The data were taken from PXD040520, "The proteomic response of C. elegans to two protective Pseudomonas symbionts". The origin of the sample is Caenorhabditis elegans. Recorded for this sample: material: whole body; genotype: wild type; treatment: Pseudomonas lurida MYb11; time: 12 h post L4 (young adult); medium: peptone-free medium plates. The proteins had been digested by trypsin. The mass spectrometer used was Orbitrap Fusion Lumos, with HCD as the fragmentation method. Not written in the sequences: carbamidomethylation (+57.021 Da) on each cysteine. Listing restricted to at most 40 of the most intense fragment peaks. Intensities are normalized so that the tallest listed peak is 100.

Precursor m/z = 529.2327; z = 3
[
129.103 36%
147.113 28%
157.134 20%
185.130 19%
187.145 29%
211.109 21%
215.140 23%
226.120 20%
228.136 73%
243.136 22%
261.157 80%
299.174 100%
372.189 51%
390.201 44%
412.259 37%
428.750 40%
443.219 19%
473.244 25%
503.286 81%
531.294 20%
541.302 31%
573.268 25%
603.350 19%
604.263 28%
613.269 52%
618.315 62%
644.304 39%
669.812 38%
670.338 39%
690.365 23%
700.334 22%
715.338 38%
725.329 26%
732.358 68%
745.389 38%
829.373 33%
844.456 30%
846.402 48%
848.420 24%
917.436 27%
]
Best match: M(ox)TIEEEHAGDYFK (0.60)
Neutral mass: 1584.676 Da
What each peak is: 129.103 [y1-H2O] | 147.113 [y1] | 700.334 [y6]
Looks chimeric with: VQALEEANNDLENK [z=3] - 228.136 [b2] | 261.157 [y2] | 299.174 [b3] | 390.201 [y3] | 503.286 [y4] | 541.302 [b5] | 670.338 [b6] | 917.436 [y8]